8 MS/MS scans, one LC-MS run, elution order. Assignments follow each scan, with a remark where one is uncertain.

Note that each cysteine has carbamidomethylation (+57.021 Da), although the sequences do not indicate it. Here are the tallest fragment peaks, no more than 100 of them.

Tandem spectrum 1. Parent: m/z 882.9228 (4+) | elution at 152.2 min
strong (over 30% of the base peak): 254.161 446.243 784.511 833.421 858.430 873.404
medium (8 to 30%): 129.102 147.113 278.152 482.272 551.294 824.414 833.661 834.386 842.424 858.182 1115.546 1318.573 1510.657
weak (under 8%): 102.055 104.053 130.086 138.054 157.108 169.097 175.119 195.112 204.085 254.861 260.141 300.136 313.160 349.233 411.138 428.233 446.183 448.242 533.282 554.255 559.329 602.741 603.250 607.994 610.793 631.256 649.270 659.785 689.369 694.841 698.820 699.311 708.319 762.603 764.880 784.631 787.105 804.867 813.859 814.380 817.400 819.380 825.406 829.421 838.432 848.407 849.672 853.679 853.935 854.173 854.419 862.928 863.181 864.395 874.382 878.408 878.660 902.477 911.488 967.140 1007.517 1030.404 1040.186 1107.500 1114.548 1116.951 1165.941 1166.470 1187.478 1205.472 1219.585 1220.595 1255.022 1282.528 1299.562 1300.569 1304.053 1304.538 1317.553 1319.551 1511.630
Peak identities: none
Top hit: not identified

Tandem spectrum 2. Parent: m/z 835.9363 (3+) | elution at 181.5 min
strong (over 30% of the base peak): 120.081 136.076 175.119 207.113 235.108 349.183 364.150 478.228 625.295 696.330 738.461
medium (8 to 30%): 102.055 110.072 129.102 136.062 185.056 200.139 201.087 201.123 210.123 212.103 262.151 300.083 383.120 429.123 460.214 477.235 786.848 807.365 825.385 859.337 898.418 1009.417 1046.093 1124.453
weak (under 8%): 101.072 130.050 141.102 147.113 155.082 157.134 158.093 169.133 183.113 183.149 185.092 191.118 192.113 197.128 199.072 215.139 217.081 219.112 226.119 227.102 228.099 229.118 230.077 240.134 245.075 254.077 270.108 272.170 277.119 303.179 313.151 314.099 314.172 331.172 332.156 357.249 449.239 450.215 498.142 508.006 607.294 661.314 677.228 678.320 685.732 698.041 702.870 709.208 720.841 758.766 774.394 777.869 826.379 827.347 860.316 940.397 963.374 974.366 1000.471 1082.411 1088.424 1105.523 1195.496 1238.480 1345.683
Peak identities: imm. E = 102.055 | imm. F = 120.081 | imm. Y = 136.076 | y1-NH3 = 158.093 | y1 = 175.119 | int(AF-CO) = 191.118 | int(ES-H2O) = 199.072 | int(AE) = 201.087 | a2 = 207.113 | int(ES) = 217.081 | int(AF) = 219.112 | int(DN) = 230.077 | b2 = 235.108 | int(DE) = 245.075 | y2 = 262.151 | int(FE) = 277.119 | y5++ = 313.151 | int(AEI) = 314.172 | y3-H2O = 331.172 | y3-NH3 = 332.156 | y3 = 349.183 | b3 = 364.150 | a4 = 449.239 | y4-H2O = 460.214 | b4 = 477.235 | y4 = 478.228 | y5 = 625.295 | y6-H2O = 678.320 | y6 = 696.330 | y7-H2O = 807.365 | y8 = 940.397 | y9-H3PO4 = 1009.417 | y10-H3PO4 = 1124.453
Top hit: YAEIS[Phospho]S[Phospho]DEDNDS[Phospho]DEAFESSR
Chance of being right: 0.85
Mass error: +2.1 ppm
Explained intensity: 66%
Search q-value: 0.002

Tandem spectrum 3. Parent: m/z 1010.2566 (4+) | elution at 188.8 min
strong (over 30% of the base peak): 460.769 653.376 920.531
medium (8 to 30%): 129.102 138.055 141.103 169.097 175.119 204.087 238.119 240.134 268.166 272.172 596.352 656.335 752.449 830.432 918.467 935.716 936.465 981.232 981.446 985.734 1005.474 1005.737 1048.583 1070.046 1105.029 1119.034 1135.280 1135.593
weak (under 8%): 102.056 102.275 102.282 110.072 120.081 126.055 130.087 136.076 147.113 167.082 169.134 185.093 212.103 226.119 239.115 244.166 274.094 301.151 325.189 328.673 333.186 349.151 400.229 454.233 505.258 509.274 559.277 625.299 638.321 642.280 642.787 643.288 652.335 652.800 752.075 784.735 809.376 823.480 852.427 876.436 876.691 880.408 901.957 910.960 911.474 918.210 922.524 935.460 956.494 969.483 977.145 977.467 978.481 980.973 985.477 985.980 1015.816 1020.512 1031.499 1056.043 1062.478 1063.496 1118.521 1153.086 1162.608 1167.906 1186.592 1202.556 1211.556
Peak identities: imm. E = 102.056 | y1 = 175.119 | int(GAP) = 226.119 | int(APA) = 240.134 | int(PGL) = 268.166 | y2 = 272.172 | int(PNL) = 325.189 | y3 = 400.229 | int(PNLE) = 454.233 | y9++ = 460.769 | int(PSPNL) = 509.274 | y5 = 596.352 | int(PNLENG) = 625.299 | y6 = 653.376 | y7 = 752.449 | y8 = 823.480 | y24+++ = 830.432 | b16++ = 852.427 | b17++ = 901.957 | y9 = 920.531 | b18-H3PO4++ = 936.465 | b29+++ = 1015.816 | y11 = 1048.583 | b20++ = 1062.478 | b21-H3PO4++ = 1070.046 | b21++ = 1119.034 | b23-NH3++ = 1202.556
Top hit: SSEKPTGLWSTASSQRVS[Phospho]PGLPSPNLENGAPAVGPVQPR via the M+2 peak
Chance of being right: 0.55
Alternative assignments: SSEKPTGLWSTASSQRVS[Phospho]PGLPSPNLEN[Deamidated]GAPAVGPVQPR via the M+1 peak (0.05); S[Phospho]SEKPTGLWSTASSQRVSPGLPSPNLENGAPAVGPVQPR via the M+2 peak (0.05)

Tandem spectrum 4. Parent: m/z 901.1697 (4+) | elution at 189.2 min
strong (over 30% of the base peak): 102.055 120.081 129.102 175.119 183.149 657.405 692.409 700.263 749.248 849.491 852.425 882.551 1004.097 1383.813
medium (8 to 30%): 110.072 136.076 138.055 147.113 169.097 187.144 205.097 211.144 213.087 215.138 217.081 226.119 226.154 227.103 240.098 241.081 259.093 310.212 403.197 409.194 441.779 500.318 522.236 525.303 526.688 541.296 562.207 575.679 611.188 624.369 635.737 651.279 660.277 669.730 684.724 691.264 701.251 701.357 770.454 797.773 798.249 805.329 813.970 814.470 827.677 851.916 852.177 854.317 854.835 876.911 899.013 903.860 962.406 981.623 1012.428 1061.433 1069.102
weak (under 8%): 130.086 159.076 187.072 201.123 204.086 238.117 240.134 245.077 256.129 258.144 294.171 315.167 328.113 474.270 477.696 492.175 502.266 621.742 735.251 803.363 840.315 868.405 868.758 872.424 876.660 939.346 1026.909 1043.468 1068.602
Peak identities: imm. E = 102.055 | imm. H = 110.072 | imm. F = 120.081 | int(AS) = 159.076 | int(PA) = 169.097 | y1 = 175.119 | int(PL-CO) = 183.149 | int(SL) = 201.123 | int(PL) = 211.144 | int(PK) = 226.154 | int(EP) = 227.103 | int(PAS-H2O) = 238.117 | int(VAS-H2O) = 240.134 | int(PAS) = 256.129 | int(VAS) = 258.144 | b2 = 294.171 | int(PLV) = 310.212 | int(VASG) = 315.167 | int(PASF) = 403.197 | b3 = 409.194 | y8++ = 441.779 | b9-H3PO4++ = 492.175 | int(PASFV) = 502.266 | int(PLVASG) = 525.303 | b10-H3PO4++ = 575.679 | y6 = 657.405 | y20+++ = 669.730 | b12-H3PO4++ = 684.724 | y13++ = 692.409 | b13-H3PO4++ = 749.248 | y15++ = 770.454 | b14-H3PO4++ = 797.773 | y16++ = 813.970 | y16++ isotope = 814.470 | y17++ = 849.491 | b15-H3PO4++ = 854.317 | y8 = 882.551 | b16-H3PO4++ = 903.860 | y9 = 981.623 | y20++ = 1004.097 | y13 = 1383.813
Top hit: RHDS[Phospho]SGS[Phospho]GHS[Phospho]AFEPLVASGVPASFVPKPGSLKR
Chance of being right: 0.35
Alternative assignments: RHDS[Phospho]S[Phospho]GSGHS[Phospho]AFEPLVASGVPASFVPKPGSLKR (0.30); RHDSS[Phospho]GS[Phospho]GHS[Phospho]AFEPLVASGVPASFVPKPGSLKR (0.25)
The doubt is over which residue is modified.

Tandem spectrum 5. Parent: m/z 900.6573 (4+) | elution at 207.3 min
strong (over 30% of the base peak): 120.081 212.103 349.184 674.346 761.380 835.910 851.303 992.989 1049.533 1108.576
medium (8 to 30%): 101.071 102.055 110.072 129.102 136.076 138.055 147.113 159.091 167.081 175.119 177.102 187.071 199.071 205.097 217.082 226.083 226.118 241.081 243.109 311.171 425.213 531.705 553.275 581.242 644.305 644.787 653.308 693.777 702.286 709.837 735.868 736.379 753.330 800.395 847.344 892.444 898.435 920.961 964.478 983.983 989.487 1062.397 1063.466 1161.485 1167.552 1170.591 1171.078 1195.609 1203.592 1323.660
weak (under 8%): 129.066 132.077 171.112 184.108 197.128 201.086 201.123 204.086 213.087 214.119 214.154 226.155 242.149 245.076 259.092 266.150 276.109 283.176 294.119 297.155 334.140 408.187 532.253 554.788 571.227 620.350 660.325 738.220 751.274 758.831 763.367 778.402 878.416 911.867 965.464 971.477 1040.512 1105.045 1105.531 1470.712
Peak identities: imm. Q = 101.071 | imm. E = 102.055 | imm. H = 110.072 | imm. F = 120.081 | imm. Y = 136.076 | int(IG) = 171.112 | y1 = 175.119 | int(PN-CO) = 184.108 | int(AE) = 201.086 | int(PN) = 212.103 | int(NV) = 214.119 | int(QI-CO) = 214.154 | int(QI) = 242.149 | int(NQ) = 243.109 | b3-H3PO4 = 294.119 | int(PNV) = 311.171 | y3 = 349.184 | int(PNVN) = 425.213 | b10-H3PO4++ = 531.705 | int(PNVNQ) = 553.275 | y10++ = 554.788 | b6-H3PO4 = 571.227 | b11-H3PO4++ = 581.242 | y6 = 674.346 | b13-H3PO4++ = 702.286 | y13++ = 735.868 | b7-H3PO4 = 738.220 | b13++ = 751.274 | b14-H3PO4++ = 758.831 | y7 = 761.380 | y14++ = 800.395 | y15++ = 835.910 | b8-H3PO4 = 851.303 | y16++ = 892.444 | y8 = 898.435 | y17++ = 920.961 | y18++ = 964.478 | y19-H2O++ = 983.983 | y19++ = 992.989 | y20-H2O++ = 1040.512 | y20++ = 1049.533 | b10-H3PO4 = 1062.397 | y21-NH3++ = 1105.045 | y10 = 1108.576 | b11-H3PO4 = 1161.485 | y22++ = 1170.591 | y11 = 1195.609 | y12 = 1323.660 | y13 = 1470.712
Top hit: SS[Phospho]HYGGS[Phospho]LPNVNQIGSGLAEFQSPLHSPLDSSR via the M+1 peak
Chance of being right: 0.55
Alternative assignments: S[Phospho]SHYGGS[Phospho]LPNVNQIGSGLAEFQSPLHSPLDSSR via the M+1 peak (0.35)
The doubt is over which residue is modified.

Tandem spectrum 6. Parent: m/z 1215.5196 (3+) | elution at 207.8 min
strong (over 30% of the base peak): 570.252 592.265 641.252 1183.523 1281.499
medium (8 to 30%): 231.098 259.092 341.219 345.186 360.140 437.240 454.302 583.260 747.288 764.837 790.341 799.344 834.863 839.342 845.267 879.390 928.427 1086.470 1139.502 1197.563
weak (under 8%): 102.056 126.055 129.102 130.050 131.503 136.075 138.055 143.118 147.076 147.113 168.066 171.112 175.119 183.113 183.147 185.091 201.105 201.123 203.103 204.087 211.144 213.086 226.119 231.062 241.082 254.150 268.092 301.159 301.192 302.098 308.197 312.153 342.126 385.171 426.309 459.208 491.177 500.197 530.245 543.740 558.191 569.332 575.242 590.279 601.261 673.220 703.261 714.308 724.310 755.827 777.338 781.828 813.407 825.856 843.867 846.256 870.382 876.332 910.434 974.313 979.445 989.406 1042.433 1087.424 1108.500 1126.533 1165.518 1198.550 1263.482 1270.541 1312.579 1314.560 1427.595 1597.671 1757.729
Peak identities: imm. E = 102.056 | a2 = 143.118 | b2 = 171.112 | y1 = 175.119 | int(VT-H2O) = 183.113 | int(PL-CO) = 183.147 | int(DP-CO) = 185.091 | int(VT) = 201.123 | int(TE-CO) = 203.103 | int(PL) = 211.144 | int(DP) = 213.086 | int(DD) = 231.062 | int(TE) = 231.098 | int(EE-H2O) = 241.082 | int(EE) = 259.092 | int(ADD) = 302.098 | int(PPL) = 308.197 | b4 = 341.219 | y3-H3PO4 = 345.186 | int(TEE) = 360.140 | int(DPTA) = 385.171 | a5 = 426.309 | int(PPLE) = 437.240 | b5 = 454.302 | int(VTEE) = 459.208 | int(PTADD) = 500.197 | y10-H3PO4++ = 543.740 | y4 = 558.191 | b6 = 569.332 | y5-H3PO4 = 575.242 | y11-H3PO4++ = 592.265 | y11++ = 641.252 | y5 = 673.220 | y7-H3PO4 = 747.288 | b8 = 813.407 | y7 = 845.267 | y8-H3PO4 = 876.332 | b9 = 928.427 | y8 = 974.313 | y9-H3PO4 = 989.406 | y10-H3PO4 = 1086.470 | b11-H2O = 1108.500 | b11 = 1126.533 | y11-H3PO4 = 1183.523 | b12 = 1197.563 | y11-H2O = 1263.482 | y11 = 1281.499 | b13 = 1312.579 | b16-H2O = 1597.671
Top hit: LGLGIDEDDPTADDTSAAVTEEM[Oxidation]PPLEGDDDTS[Phospho]R via the M+1 peak
Chance of being right: 0.60
Alternative assignments: LGLGIDEDDPTADDTSAAVTEEM[Oxidation]PPLEGDDDT[Phospho]SR via the M+1 peak (0.25)
The doubt is over which residue is modified.

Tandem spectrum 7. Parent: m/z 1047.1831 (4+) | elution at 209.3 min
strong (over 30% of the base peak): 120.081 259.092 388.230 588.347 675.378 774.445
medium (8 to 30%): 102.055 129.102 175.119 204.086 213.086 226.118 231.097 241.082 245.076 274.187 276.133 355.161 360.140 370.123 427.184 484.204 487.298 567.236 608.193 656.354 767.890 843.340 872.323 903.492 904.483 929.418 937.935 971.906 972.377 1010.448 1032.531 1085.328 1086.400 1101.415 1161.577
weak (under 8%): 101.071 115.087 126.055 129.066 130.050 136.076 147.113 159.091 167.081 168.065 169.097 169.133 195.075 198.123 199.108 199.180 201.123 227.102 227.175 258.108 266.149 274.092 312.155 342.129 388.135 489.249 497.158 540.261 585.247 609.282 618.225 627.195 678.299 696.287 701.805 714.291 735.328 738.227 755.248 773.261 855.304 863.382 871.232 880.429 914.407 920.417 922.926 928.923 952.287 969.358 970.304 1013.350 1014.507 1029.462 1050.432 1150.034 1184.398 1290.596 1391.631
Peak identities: imm. Q = 101.071 | a1 = 102.055 | imm. F = 120.081 | y1 = 175.119 | int(PQ-CO) = 198.123 | int(TV) = 201.123 | int(ET-H2O) = 213.086 | int(PQ) = 226.118 | int(ET) = 231.097 | int(EE-H2O) = 241.082 | int(QE) = 258.108 | int(EE) = 259.092 | y2 = 274.187 | int(FQ) = 276.133 | int(PVD) = 312.155 | int(EET-H2O) = 342.129 | int(PQE) = 355.161 | int(EET) = 360.140 | int(EEE-H2O) = 370.123 | int(EEE) = 388.135 | y3 = 388.230 | int(PVDD) = 427.184 | int(PQEE) = 484.204 | y4 = 487.298 | int(PQEET) = 585.247 | y5 = 588.347 | y6 = 675.378 | int(PQEETE) = 714.291 | b7-H3PO4 = 773.261 | y7 = 774.445 | b7 = 871.232 | b8-H3PO4 = 872.323 | y8 = 903.492 | y16-H2O++ = 928.923 | y16-NH3++ = 929.418 | y16++ = 937.935 | b8-H2O = 952.287 | b8 = 970.304 | y9 = 1032.531 | b9 = 1085.328 | y20-H2O++ = 1150.034 | y10 = 1161.577 | b10 = 1184.398
Top hit: ENDS[Phospho]SEEVDVFQGSS[Phospho]PVDDIPQEETEEEEVSTVNVR via the M+2 peak
Chance of being right: 0.40
Alternative assignments: ENDSS[Phospho]EEVDVFQGSS[Phospho]PVDDIPQEETEEEEVSTVNVR via the M+2 peak (0.30); ENDS[Phospho]SEEVDVFQGS[Phospho]SPVDDIPQEETEEEEVSTVNVR via the M+2 peak (0.10); ENDSS[Phospho]EEVDVFQGS[Phospho]SPVDDIPQEETEEEEVSTVNVR via the M+2 peak (0.05)
The doubt is over which residue is modified.

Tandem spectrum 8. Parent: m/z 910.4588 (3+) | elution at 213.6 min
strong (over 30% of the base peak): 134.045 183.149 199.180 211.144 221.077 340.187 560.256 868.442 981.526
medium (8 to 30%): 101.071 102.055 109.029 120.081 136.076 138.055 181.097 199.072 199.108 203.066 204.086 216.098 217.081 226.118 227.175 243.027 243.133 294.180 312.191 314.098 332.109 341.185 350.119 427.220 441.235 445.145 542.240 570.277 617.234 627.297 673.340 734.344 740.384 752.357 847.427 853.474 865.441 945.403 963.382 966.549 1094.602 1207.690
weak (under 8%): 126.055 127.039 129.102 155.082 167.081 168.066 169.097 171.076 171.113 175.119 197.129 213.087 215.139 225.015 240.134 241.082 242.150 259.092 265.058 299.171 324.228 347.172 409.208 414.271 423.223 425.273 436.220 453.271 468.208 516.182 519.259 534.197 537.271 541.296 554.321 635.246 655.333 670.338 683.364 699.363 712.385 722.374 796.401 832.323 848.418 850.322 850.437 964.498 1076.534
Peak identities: imm. Q = 101.071 | imm. E = 102.055 | y1 = 134.045 | a2 = 199.180 | y2-H2O = 203.066 | y2 = 221.077 | b2 = 227.175 | int(IPT-H2O) = 294.180 | int(GLQ) = 299.171 | int(IPT) = 312.191 | b3 = 324.228 | y3-H2O = 332.109 | int(PLE) = 340.187 | y3 = 350.119 | b4 = 425.273 | int(PLES) = 427.220 | int(PTLE) = 441.235 | int(LPLE) = 453.271 | int(PS[Phospho]PTA) = 534.197 | y5-H2O = 542.240 | y5 = 560.256 | int(PTLEE) = 570.277 | int(PTLEEG) = 627.297 | int(PS[Phospho]PTAT) = 635.246 | y6-H2O = 655.333 | y6 = 673.340 | b9 = 966.549 | b10 = 1094.602 | b11 = 1207.690
Top hit: IIPTLEEGLQLPS[Phospho]PTATSQLPLESD
Chance of being right: 0.35
Alternative assignments: IIPTLEEGLQLPSPTAT[Phospho]SQLPLESD (0.25); IIPTLEEGLQLPSPTATS[Phospho]QLPLESD (0.25); IIPTLEEGLQLPSPT[Phospho]ATSQLPLESD (0.10)
The doubt is over which residue is modified.

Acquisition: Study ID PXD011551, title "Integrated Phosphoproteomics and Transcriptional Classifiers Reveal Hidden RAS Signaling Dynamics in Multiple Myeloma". This one is from Homo sapiens. Phosphoproteomics of human multiple myeloma cell lines to study RAS-related signaling. Here two lines, MM.1S and AMO-1, are profiled in three biological replicates each, label-free. Experimental condition: health: multiple myeloma; strain: AMO-1; extract: phosphopeptide enrichment (Fe3+-IMAC). The digest was prepared with trypsin. Instrument: Q Exactive Plus, HCD.